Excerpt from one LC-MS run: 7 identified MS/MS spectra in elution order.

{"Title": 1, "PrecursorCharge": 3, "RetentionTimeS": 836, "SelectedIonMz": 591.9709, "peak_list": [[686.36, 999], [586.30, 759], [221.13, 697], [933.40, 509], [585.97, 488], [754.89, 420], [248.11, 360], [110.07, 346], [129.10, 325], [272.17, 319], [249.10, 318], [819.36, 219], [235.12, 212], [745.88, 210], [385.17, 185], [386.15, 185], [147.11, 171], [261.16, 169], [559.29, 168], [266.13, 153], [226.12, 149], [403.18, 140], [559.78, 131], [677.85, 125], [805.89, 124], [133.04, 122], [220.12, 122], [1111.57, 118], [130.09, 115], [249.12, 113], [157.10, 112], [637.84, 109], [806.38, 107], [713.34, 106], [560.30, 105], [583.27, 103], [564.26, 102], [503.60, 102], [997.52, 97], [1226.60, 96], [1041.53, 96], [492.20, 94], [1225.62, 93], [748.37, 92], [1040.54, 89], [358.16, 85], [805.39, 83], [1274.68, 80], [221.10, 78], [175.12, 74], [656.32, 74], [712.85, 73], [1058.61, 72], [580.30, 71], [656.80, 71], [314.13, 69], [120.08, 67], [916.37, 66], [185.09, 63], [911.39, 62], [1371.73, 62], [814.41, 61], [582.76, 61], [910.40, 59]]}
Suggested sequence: QHHPSEVTERQLANK
P(correct): 90%
Other possibilities: n/a
Order taken from the database: Q1-H2, S5-E6, V7-A13
Ions assigned: 110.07 -> immonium H, 129.10 -> y1-H2O, 130.09 -> y1-NH3, 147.11 -> y1, 157.10 -> PS-CO internal, 185.09 -> PS internal, 235.12 -> HP internal, 248.11 -> b2-H2O, 249.10 -> b2-NH3, 261.16 -> y2, 266.13 -> b2, 314.13 -> PSE internal, 385.17 -> b3-H2O, 386.15 -> b3-NH3, 403.18 -> b3, 503.60 -> y13(3+), 585.97 -> parent-H2O(3+), 586.30 -> parent-NH3(3+), 637.84 -> y11(2+), 656.32 -> b11-H2O(2+), 656.80 -> b11-NH3(2+), 677.85 -> y12-NH3(2+), 686.36 -> y12(2+), 712.85 -> b12-H2O(2+), 713.34 -> b12-NH3(2+), 745.88 -> y13-H2O(2+), 748.37 -> b13-H2O(2+), 754.89 -> y13(2+), 805.39 -> b14-H2O(2+), 805.89 -> b14-NH3(2+), 814.41 -> b14(2+), 1058.61 -> y9, 1274.68 -> y11, 1371.73 -> y12

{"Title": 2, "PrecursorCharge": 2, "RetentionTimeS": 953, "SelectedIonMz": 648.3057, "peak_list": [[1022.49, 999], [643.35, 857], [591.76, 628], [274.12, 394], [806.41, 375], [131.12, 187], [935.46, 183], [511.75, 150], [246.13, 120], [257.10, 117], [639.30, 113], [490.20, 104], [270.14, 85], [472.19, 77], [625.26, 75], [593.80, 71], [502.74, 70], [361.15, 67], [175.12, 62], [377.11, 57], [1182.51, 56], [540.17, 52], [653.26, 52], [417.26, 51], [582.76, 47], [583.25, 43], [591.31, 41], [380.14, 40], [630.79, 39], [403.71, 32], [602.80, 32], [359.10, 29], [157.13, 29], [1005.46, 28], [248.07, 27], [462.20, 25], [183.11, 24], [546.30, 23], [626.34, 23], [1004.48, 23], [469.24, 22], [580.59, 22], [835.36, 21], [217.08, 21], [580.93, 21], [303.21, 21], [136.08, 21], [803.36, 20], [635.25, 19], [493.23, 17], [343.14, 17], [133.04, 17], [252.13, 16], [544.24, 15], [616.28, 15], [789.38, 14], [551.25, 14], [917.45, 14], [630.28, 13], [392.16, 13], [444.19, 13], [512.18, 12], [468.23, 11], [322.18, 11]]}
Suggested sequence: LC[Carbamidomethyl]SEYPENKR
P(correct): 99%
Other possibilities: n/a
Order taken from the database: none
Ions assigned: 133.04 -> immonium C(cam), 136.08 -> immonium Y, 175.12 -> y1, 217.08 -> SE internal, 246.13 -> a2, 248.07 -> C[Carbamidomethyl]S internal, 274.12 -> b2, 303.21 -> y2, 322.18 -> y5(2+), 343.14 -> b3-H2O, 359.10 -> C[Carbamidomethyl]SE-H2O internal, 361.15 -> b3, 377.11 -> C[Carbamidomethyl]SE internal, 380.14 -> SEY internal, 403.71 -> y6(2+), 417.26 -> y3, 462.20 -> a4, 468.23 -> y7(2+), 469.24 -> PENK internal, 472.19 -> b4-H2O, 490.20 -> b4, 502.74 -> y8-H2O(2+), 511.75 -> y8(2+), 540.17 -> C[Carbamidomethyl]SEY internal, 546.30 -> y4, 582.76 -> y9-H2O(2+), 583.25 -> y9-NH3(2+), 591.76 -> y9(2+), 625.26 -> a5, 635.25 -> b5-H2O, 639.30 -> parent-H2O(2+), 643.35 -> y5, 653.26 -> b5, 806.41 -> y6, 917.45 -> y7-H2O, 935.46 -> y7, 1004.48 -> y8-H2O, 1005.46 -> y8-NH3, 1022.49 -> y8, 1182.51 -> y9

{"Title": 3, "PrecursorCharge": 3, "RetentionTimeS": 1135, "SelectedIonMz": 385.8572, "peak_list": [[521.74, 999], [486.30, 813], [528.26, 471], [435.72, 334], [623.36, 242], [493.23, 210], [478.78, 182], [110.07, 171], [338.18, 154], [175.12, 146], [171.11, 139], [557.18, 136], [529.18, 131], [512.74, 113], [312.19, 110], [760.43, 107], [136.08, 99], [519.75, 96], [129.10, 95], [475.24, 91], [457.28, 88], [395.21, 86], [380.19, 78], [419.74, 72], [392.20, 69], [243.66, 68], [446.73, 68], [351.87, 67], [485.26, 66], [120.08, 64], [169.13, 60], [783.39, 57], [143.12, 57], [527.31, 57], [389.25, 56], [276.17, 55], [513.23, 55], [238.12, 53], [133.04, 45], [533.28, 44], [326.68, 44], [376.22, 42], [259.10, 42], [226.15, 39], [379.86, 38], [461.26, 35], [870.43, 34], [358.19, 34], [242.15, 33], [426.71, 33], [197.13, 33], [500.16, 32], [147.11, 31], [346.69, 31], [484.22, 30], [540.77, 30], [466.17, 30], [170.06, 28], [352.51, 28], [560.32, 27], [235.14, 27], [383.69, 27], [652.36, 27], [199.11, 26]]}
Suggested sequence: LGDSC[Carbamidomethyl]HPLTR
P(correct): 99%
Other possibilities: n/a
Order taken from the database: none
Ions assigned: 110.07 -> immonium H, 133.04 -> immonium C(cam), 143.12 -> a2, 171.11 -> b2, 175.12 -> y1, 235.14 -> y4-NH3(2+), 243.66 -> y4(2+), 276.17 -> y2, 312.19 -> y5(2+), 383.69 -> y6-NH3(2+), 389.25 -> y3, 392.20 -> y6(2+), 426.71 -> y7-H2O(2+), 435.72 -> y7(2+), 484.22 -> y8-H2O(2+), 486.30 -> y4, 493.23 -> y8(2+), 500.16 -> DSC[Carbamidomethyl]H internal, 512.74 -> y9-H2O(2+), 513.23 -> y9-NH3(2+), 521.74 -> y9(2+), 623.36 -> y5, 783.39 -> y6, 870.43 -> y7

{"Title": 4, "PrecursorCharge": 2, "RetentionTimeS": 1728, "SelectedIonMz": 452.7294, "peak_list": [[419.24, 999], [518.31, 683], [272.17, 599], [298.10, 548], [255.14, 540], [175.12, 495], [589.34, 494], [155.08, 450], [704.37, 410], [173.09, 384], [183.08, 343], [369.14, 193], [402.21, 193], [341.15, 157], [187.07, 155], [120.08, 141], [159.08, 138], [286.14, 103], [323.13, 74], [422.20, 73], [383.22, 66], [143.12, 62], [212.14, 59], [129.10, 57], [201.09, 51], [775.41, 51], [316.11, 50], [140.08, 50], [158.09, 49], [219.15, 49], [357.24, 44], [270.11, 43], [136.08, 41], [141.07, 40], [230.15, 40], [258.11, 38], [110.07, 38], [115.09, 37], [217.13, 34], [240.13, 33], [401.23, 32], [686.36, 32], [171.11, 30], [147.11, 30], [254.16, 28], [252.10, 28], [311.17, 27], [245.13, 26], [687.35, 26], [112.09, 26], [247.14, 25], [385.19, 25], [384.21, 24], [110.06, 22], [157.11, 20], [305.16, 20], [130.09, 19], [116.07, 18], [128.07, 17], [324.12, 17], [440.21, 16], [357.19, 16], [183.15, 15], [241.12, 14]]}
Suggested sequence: EADAVFPR
P(correct): 99%
Other possibilities: n/a
Order taken from the database: none
Ions assigned: 112.09 -> immonium R-NH3, 120.08 -> immonium F, 143.12 -> AV-CO internal, 157.11 -> y1-H2O, 158.09 -> y1-NH3, 159.08 -> AD-CO internal, 171.11 -> AV internal, 173.09 -> a2, 175.12 -> y1, 183.08 -> b2-H2O, 187.07 -> AD internal, 201.09 -> b2, 217.13 -> FP-CO internal, 219.15 -> VF-CO internal, 245.13 -> FP internal, 247.14 -> VF internal, 254.16 -> y2-H2O, 255.14 -> y2-NH3, 258.11 -> ADA internal, 272.17 -> y2, 286.14 -> DAV internal, 298.10 -> b3-H2O, 316.11 -> b3, 369.14 -> b4-H2O, 401.23 -> y3-H2O, 402.21 -> y3-NH3, 419.24 -> y3, 518.31 -> y4, 589.34 -> y5, 686.36 -> y6-H2O, 687.35 -> y6-NH3, 704.37 -> y6, 775.41 -> y7

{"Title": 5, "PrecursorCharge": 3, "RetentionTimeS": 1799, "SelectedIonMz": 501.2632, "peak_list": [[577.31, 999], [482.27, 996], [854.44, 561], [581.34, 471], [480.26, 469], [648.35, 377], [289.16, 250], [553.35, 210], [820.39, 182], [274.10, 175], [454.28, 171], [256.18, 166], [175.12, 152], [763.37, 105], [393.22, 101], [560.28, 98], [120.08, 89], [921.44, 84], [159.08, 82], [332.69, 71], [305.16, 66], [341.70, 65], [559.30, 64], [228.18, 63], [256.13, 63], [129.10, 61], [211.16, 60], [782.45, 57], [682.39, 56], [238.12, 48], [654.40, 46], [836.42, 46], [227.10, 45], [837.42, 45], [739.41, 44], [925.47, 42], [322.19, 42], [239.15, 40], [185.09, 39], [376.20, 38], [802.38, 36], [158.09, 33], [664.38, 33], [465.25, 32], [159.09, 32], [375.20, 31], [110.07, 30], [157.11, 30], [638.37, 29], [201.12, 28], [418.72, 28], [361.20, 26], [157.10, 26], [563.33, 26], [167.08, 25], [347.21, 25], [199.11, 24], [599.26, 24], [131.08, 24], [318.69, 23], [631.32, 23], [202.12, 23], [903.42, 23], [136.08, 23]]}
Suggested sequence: RVPEVTGDAPSAFR
P(correct): 99%
Other possibilities: n/a
Order taken from the database: R1-V2, P3-E4
Ions assigned: 120.08 -> b2-NH3(2+), 131.08 -> TG-CO internal, 157.10 -> PS-CO internal, 157.11 -> y1-H2O, 158.09 -> y1-NH3, 159.08 -> TG internal, 167.08 -> PS-H2O internal, 175.12 -> y1, 185.09 -> PS internal, 199.11 -> PE-CO internal, 201.12 -> VT internal, 227.10 -> PE internal, 228.18 -> a2, 238.12 -> APS-H2O internal, 239.15 -> b2-NH3, 256.13 -> APS internal, 256.18 -> b2, 274.10 -> TGD internal, 289.16 -> y5(2+), 305.16 -> y2-NH3, 322.19 -> y2, 332.69 -> b6-H2O(2+), 341.70 -> b6(2+), 361.20 -> b7-H2O(2+), 376.20 -> y3-NH3, 393.22 -> y3, 418.72 -> b8-H2O(2+), 454.28 -> a4, 465.25 -> b4-NH3, 480.26 -> y4, 482.27 -> b4, 553.35 -> a5, 559.30 -> y5-H2O, 560.28 -> y5-NH3, 563.33 -> b5-H2O, 577.31 -> y5, 581.34 -> b5, 631.32 -> y6-NH3, 648.35 -> y6, 654.40 -> a6, 664.38 -> b6-H2O, 682.39 -> b6, 739.41 -> b7, 763.37 -> y7, 802.38 -> y8-H2O, 820.39 -> y8, 836.42 -> b8-H2O, 837.42 -> b8-NH3, 854.44 -> b8, 921.44 -> y9, 925.47 -> b9

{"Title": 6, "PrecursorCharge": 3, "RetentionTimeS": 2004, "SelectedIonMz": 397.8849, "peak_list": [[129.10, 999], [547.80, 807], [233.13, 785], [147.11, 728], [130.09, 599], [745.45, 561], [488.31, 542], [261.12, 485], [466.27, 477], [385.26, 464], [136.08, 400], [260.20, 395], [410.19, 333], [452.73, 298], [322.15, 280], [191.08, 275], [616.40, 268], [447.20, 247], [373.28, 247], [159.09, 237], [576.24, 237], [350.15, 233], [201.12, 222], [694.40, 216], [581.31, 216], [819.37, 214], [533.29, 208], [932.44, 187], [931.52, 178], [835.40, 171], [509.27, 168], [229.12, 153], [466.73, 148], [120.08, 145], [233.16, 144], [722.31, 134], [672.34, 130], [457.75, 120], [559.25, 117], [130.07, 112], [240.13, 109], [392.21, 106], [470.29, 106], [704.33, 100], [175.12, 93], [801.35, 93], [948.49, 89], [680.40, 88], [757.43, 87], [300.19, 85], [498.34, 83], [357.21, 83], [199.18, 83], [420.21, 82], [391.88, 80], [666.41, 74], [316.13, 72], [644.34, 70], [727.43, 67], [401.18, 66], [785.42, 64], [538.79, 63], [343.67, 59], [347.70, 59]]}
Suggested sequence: PYWEKDIIK
P(correct): 99%
Other possibilities: n/a
Order taken from the database: none
Ions assigned: 129.10 -> y1-H2O, 130.09 -> y1-NH3, 136.08 -> immonium Y, 147.11 -> y1, 159.09 -> immonium W, 201.12 -> DI-CO internal, 229.12 -> DI internal, 233.13 -> a2, 260.20 -> y2, 261.12 -> b2, 300.19 -> y5-NH3(2+), 316.13 -> WE internal, 322.15 -> YW-CO internal, 343.67 -> b5-H2O(2+), 350.15 -> YW internal, 357.21 -> KDI internal, 373.28 -> y3, 391.88 -> parent-H2O(3+), 392.21 -> parent-H2O(3+) 13C, 401.18 -> b6-H2O(2+), 410.19 -> b6(2+), 447.20 -> b3, 457.75 -> y7-NH3(2+), 466.27 -> y7(2+), 466.73 -> b7(2+), 470.29 -> y4-H2O, 488.31 -> y4, 538.79 -> y8-H2O(2+), 547.80 -> y8(2+), 559.25 -> WEKD internal, 576.24 -> b4, 616.40 -> y5, 727.43 -> y6-H2O, 745.45 -> y6, 801.35 -> b6-H2O, 819.37 -> b6, 931.52 -> y7, 932.44 -> b7

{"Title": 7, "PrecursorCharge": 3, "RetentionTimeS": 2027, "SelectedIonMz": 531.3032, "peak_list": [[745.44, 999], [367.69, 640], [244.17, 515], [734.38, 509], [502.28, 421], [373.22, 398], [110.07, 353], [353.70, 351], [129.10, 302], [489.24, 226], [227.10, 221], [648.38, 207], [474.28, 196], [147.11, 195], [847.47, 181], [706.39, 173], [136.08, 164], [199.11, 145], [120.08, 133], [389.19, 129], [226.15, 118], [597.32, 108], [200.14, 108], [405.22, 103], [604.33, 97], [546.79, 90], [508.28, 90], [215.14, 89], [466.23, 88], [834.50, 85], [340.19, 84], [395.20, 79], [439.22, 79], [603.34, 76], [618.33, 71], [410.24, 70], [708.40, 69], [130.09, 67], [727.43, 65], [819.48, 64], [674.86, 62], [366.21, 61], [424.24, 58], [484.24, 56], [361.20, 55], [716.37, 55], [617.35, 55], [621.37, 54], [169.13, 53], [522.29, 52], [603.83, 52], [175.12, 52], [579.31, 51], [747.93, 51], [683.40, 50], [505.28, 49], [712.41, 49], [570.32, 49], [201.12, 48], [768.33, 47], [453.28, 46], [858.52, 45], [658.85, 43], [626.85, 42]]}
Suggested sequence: PELLSGHIPPGHIPK
P(correct): 99%
Other possibilities: n/a
Order taken from the database: S5-G6, P10-H12
Ions assigned: 110.07 -> immonium H, 129.10 -> y1-H2O, 130.09 -> y1-NH3, 147.11 -> y1, 199.11 -> a2, 201.12 -> LS internal, 226.15 -> y2-H2O, 227.10 -> b2, 244.17 -> y2, 340.19 -> b3, 367.69 -> b7(2+), 373.22 -> y7(2+), 389.19 -> PPGH internal, 395.20 -> LSGH internal, 405.22 -> GHIP internal, 424.24 -> b8(2+), 453.28 -> b4, 502.28 -> PPGHI internal, 522.29 -> b5-H2O, 570.32 -> y11(2+), 579.31 -> b6-H2O, 597.32 -> b6, 618.33 -> b12(2+), 648.38 -> y6, 683.40 -> y13(2+), 706.39 -> a7, 716.37 -> b7-H2O, 734.38 -> b7, 745.44 -> y7, 747.93 -> y14(2+), 819.48 -> a8, 847.47 -> b8, 858.52 -> y8

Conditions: The sample: run type: standard. Tandem mass spectra were obtained by HCD. These are synthetic peptides, not a digest.